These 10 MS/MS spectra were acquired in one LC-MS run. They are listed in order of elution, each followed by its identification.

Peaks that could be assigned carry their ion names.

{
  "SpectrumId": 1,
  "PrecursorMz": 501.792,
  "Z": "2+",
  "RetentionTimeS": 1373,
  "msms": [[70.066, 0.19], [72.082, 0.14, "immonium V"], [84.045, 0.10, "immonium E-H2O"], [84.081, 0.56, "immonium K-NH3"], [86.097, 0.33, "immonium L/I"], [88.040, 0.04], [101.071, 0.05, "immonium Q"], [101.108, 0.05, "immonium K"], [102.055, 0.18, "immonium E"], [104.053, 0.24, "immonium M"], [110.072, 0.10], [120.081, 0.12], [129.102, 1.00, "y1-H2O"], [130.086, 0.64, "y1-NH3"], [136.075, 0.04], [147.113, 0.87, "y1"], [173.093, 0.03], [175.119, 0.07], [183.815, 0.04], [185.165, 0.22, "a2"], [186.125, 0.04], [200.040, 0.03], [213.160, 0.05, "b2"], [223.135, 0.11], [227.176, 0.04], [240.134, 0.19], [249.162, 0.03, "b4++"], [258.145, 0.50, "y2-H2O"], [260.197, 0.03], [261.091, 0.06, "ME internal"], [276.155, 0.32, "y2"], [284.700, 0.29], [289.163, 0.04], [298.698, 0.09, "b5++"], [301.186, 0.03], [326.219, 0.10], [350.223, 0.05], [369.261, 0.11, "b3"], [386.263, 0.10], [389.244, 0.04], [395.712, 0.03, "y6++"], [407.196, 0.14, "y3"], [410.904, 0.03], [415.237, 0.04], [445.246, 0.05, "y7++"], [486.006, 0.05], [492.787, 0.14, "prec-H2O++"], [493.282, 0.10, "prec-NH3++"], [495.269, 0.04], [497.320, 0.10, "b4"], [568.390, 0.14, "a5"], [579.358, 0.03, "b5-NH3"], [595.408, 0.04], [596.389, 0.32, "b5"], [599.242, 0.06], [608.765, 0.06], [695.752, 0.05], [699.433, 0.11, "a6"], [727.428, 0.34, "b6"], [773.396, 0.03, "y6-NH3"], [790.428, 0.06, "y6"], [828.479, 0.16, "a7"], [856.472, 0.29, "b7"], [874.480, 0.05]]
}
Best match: LVRQVMEK
Confidence: confident
Share of listed intensity explained: 78%
Protein match: Mediator of RNA polymerase II transcription subunit 1 (Med1, Q925J9)
Protein's organism: Mus musculus

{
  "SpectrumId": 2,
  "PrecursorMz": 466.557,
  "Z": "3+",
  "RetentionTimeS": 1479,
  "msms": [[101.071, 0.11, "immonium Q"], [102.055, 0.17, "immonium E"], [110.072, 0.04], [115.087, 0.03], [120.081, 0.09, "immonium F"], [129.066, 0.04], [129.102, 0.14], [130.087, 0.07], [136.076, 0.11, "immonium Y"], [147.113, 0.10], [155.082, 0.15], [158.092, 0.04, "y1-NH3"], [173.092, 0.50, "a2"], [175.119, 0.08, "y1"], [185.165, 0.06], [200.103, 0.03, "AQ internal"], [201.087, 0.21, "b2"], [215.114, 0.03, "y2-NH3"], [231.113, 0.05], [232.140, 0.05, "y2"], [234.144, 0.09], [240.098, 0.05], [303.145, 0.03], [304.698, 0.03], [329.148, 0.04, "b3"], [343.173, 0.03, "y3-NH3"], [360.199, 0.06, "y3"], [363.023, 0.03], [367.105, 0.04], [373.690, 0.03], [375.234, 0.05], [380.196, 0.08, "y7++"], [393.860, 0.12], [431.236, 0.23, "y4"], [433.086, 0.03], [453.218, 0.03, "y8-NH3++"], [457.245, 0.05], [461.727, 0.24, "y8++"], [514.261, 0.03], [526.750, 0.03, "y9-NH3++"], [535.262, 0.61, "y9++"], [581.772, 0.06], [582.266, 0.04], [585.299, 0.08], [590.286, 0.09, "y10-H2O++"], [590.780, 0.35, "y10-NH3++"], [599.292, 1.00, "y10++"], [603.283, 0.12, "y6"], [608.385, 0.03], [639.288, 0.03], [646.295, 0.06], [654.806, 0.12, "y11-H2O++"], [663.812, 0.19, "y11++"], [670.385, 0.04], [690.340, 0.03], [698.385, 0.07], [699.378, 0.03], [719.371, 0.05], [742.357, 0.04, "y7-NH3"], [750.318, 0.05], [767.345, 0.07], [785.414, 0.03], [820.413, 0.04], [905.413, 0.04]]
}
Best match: AEQFYRGDAQGR
Confidence: confident
Share of listed intensity explained: 70%
Protein match: 2-oxoglutarate dehydrogenase-like, mitochondrial (Ogdhl, E9Q7L0)
Protein's organism: Mus musculus

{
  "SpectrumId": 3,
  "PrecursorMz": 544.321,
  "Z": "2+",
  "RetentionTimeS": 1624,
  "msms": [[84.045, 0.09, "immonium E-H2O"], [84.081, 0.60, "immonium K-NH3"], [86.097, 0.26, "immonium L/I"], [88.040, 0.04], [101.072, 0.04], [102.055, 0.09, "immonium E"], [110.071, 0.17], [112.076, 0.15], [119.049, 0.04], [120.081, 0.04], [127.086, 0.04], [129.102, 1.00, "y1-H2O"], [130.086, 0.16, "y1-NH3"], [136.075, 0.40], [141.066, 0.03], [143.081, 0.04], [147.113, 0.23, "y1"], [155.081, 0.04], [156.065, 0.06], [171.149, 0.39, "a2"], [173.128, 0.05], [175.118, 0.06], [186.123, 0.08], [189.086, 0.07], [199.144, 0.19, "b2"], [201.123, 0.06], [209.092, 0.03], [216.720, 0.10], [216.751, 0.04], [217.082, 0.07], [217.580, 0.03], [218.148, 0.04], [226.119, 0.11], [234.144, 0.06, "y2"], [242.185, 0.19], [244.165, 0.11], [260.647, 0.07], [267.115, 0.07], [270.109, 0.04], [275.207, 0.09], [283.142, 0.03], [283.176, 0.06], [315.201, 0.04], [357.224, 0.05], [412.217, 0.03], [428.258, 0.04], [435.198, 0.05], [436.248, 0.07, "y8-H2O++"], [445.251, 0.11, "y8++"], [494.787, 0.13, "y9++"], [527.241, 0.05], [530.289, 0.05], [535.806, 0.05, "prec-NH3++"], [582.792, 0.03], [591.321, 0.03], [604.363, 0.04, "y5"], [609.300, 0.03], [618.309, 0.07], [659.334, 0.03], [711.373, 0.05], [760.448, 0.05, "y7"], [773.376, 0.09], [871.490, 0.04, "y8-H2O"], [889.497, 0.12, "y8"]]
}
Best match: VVEGVKELSK
Confidence: confident
Share of listed intensity explained: 54%
Protein match: DNA-directed RNA polymerase II subunit RPB1 (Polr2a, P08775)
Protein's organism: Mus musculus

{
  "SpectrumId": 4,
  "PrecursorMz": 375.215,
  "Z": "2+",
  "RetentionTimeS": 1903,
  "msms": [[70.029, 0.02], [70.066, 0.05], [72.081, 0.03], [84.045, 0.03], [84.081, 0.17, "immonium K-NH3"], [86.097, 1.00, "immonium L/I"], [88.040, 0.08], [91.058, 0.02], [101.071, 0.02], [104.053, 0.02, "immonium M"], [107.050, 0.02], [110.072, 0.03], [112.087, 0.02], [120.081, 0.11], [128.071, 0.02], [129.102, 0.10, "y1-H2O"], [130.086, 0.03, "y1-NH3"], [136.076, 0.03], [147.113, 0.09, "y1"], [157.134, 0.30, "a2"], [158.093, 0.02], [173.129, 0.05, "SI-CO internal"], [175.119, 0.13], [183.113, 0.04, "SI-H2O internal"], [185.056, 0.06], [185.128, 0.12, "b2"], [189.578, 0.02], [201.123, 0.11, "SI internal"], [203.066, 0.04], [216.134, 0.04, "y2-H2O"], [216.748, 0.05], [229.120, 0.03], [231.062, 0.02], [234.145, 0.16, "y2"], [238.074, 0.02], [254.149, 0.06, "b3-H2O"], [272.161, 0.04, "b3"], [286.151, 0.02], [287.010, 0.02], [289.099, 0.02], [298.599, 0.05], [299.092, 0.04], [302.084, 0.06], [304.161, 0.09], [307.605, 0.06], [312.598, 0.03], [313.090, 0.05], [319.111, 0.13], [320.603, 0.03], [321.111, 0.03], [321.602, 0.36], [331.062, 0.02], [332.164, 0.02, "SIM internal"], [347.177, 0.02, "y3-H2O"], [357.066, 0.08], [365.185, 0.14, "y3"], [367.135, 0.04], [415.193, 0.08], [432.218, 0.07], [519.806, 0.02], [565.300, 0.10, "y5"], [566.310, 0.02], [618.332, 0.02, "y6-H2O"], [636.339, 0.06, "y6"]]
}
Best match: LASIMSK
Confidence: confident
Share of listed intensity explained: 55%
Protein match: Ubinuclein-2 (Ubn2, Q80WC1)
Protein's organism: Mus musculus

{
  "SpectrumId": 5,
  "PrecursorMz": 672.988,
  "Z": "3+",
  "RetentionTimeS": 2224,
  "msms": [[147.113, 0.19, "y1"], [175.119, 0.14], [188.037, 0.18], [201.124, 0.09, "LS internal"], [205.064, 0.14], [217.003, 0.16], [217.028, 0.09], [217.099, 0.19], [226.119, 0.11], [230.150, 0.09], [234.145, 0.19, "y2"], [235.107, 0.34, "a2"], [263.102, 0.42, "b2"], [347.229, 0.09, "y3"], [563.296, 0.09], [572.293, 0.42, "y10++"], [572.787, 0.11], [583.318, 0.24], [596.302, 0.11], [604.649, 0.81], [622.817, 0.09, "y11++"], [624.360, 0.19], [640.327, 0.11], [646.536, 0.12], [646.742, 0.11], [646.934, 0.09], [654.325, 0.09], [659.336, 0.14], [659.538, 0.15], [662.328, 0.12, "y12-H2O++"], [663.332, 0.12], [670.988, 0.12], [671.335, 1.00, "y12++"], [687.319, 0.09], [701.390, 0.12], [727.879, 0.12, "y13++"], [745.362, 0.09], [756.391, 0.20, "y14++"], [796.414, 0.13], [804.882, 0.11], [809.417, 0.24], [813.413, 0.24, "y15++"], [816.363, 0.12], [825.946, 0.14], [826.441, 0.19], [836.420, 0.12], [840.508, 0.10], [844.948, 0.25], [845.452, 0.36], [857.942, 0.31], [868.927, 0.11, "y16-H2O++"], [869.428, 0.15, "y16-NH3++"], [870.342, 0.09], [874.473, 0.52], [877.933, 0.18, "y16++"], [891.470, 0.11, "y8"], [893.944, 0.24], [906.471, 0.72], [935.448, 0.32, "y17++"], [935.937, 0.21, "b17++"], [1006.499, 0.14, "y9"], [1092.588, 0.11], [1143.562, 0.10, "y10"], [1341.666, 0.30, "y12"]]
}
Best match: FDENGLPTHDTEGKELSK
Confidence: confident
Share of listed intensity explained: 40%
Protein match: Cysteine--tRNA ligase, cytoplasmic (Cars1, Q9ER72)
Protein's organism: Mus musculus

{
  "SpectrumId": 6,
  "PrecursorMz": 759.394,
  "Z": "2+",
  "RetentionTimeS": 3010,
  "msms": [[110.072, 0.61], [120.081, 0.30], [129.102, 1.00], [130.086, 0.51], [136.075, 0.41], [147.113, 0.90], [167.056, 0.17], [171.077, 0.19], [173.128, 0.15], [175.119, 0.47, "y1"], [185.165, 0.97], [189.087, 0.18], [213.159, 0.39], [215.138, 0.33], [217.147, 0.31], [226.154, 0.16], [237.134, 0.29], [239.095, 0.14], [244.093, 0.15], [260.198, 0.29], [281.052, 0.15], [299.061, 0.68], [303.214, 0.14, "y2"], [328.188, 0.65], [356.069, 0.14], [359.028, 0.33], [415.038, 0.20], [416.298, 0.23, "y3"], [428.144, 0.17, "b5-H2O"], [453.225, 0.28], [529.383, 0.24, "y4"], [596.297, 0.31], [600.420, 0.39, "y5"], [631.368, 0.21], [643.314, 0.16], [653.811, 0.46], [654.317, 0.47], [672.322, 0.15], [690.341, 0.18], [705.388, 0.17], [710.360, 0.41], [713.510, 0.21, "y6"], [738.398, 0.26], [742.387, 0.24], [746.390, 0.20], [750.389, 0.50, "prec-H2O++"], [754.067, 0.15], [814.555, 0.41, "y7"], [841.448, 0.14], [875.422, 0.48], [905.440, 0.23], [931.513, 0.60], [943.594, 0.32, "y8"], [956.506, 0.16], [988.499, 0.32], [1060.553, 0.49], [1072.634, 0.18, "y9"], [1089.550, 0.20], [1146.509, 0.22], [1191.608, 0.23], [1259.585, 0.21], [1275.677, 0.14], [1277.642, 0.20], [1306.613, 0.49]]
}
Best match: EGSGDEETLALLKR
Confidence: confident
Share of listed intensity explained: 16%
Protein match: HECT domain E3 ubiquitin protein ligase 4 (Hectd4, E9Q2E4)
Protein's organism: Mus musculus

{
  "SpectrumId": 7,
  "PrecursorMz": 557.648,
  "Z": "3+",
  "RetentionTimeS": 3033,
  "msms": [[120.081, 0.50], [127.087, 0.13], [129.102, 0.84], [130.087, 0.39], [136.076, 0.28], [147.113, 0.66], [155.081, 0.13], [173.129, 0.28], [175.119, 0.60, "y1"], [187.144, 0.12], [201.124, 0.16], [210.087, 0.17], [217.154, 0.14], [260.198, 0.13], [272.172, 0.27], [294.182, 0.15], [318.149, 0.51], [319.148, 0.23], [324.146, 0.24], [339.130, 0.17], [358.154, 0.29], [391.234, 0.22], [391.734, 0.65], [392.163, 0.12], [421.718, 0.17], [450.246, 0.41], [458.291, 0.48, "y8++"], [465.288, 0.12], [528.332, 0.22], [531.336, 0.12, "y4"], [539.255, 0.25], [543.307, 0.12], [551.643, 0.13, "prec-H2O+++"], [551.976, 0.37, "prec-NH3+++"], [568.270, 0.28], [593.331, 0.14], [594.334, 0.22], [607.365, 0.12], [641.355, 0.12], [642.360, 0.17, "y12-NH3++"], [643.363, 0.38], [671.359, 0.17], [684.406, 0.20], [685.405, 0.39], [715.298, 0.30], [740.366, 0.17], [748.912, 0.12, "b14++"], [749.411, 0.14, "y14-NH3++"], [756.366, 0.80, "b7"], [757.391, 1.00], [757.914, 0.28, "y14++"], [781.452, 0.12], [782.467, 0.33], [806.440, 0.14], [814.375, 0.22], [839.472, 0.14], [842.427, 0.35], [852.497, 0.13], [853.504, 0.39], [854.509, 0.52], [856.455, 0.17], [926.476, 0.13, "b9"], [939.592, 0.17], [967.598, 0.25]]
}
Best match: RDVVGNDVATILSRR
Confidence: probable
Share of listed intensity explained: 19%
Protein match: Actin-binding protein WASF2 (Wasf2, Q8BH43)
Protein's organism: Mus musculus

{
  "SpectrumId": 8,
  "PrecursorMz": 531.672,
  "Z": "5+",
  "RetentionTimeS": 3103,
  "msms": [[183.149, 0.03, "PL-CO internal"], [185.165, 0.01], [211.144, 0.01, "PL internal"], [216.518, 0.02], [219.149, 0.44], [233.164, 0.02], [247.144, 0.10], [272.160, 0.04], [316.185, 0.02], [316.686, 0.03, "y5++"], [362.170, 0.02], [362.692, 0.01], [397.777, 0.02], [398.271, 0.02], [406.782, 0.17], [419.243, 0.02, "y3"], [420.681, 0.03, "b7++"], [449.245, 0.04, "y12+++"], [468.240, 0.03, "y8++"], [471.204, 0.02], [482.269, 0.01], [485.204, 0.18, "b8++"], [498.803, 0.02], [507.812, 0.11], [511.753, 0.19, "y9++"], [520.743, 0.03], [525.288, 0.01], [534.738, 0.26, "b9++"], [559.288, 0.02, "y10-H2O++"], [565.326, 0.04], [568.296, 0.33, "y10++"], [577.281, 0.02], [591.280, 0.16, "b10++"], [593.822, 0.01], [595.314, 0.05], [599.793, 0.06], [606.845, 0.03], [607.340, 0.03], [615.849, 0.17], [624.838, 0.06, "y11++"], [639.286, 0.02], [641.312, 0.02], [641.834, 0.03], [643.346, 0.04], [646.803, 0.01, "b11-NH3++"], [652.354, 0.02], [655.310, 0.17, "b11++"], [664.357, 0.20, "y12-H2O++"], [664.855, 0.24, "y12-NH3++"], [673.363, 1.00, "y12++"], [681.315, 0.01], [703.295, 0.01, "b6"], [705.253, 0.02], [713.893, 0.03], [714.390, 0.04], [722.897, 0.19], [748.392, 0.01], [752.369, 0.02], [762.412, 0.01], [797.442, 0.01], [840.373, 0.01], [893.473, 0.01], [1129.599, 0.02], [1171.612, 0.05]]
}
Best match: REDQSSHEVLQPLLSSSEGRPFR
Confidence: confident
Share of listed intensity explained: 59%
Protein match: HECT domain E3 ubiquitin protein ligase 4 (Hectd4, E9Q2E4)
Protein's organism: Mus musculus

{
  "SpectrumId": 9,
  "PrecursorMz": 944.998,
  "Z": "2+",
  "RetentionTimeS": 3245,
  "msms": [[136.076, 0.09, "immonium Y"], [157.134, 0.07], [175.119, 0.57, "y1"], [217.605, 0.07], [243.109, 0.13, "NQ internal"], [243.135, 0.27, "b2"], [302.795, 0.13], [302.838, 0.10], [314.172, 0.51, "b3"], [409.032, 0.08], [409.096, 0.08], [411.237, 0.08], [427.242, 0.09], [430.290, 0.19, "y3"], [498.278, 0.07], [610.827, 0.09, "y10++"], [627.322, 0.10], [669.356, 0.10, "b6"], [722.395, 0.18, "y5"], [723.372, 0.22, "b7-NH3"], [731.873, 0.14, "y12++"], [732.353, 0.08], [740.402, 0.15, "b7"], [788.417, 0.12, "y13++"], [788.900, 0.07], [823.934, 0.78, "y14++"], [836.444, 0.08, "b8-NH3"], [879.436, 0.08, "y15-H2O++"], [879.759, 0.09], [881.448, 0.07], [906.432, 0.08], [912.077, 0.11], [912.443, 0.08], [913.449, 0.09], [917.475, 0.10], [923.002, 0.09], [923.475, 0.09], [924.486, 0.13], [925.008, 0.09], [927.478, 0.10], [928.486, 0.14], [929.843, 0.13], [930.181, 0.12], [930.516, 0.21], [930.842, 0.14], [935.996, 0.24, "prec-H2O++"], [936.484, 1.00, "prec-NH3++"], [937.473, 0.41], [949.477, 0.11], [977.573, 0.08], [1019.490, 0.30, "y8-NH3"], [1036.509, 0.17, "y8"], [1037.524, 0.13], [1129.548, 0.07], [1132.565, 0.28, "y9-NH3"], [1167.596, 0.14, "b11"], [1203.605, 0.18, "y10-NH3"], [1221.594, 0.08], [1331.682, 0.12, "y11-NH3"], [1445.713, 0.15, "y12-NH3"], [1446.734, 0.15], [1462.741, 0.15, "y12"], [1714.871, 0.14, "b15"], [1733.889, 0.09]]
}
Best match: IEAINQAIANEYEVRR
Confidence: confident
Share of listed intensity explained: 62%
Protein match: Protein FAM98A (Fam98a, Q3TJZ6)
Protein's organism: Mus musculus

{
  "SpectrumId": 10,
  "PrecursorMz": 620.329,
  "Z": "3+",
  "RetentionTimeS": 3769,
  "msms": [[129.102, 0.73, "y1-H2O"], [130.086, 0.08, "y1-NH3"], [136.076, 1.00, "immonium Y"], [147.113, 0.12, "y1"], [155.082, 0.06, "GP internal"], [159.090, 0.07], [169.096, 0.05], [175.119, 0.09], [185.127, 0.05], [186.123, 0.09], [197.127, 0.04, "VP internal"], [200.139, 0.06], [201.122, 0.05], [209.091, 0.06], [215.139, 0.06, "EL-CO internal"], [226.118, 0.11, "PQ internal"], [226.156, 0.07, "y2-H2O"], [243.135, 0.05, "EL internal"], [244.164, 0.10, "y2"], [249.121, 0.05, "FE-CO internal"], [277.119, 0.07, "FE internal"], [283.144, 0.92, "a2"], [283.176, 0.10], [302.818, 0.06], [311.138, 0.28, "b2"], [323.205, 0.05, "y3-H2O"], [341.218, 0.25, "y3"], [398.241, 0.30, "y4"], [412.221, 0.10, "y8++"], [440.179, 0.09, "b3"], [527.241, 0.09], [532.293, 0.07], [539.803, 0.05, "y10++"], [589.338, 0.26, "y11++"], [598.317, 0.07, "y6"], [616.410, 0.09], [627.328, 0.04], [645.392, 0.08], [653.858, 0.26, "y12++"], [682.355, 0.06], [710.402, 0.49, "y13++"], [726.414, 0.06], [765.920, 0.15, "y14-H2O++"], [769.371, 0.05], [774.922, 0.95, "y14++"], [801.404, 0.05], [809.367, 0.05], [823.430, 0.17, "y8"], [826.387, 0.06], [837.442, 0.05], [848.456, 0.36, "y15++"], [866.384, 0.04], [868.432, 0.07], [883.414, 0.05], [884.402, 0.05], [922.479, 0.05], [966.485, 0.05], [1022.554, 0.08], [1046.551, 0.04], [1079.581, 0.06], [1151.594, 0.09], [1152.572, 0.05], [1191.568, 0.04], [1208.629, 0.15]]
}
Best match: YFELEVRVPQAEGPPK
Confidence: confident
Share of listed intensity explained: 76%
Protein match: Protein scribble homolog (Scrib, Q80U72)
Protein's organism: Mus musculus

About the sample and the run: Organism of origin: Mus musculus. Recorded for this sample: strain: NRAS-mutated mouse melanoma cells; material: cultured melanoma cells; medium: HAM F-12 with 10% fetal bovine serum; extract: anti-ARAF immunoprecipitation, on-bead tryptic digest. Protease used: trypsin. Instrument: Q Exactive HF-X; fragmentation: HCD.